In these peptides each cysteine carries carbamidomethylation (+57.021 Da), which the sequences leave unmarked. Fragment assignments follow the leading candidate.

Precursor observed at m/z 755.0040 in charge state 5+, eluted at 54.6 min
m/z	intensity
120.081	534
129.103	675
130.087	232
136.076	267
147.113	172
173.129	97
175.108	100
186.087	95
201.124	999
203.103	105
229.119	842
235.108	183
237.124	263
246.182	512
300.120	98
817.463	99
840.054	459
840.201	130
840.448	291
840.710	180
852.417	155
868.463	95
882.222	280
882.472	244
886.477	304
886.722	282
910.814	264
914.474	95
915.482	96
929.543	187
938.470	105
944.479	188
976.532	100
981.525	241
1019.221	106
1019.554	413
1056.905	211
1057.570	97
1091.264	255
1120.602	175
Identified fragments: y1 147.11, y2 246.18, y8 929.54, y25+++ 981.53, y26+++ 1019.22, y27+++ 1056.91, b2 229.12, y1-H2O 129.10, y1-NH3 130.09, y15-H2O++ 886.48, a2 201.12, int. AN 186.09, F immonium 120.08, y26+++ isotope 1019.55
Possible peptides:
1. VEANSTLLNVHIVFEGEKEFDQNVKLWGVIDVK isolated at M+1 (weak, 55%)
Observed mass: 3769.984 Da (M+1 peak)

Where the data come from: Organism: Homo sapiens. Digestion was done with trypsin. Method used for fragmentation: HCD.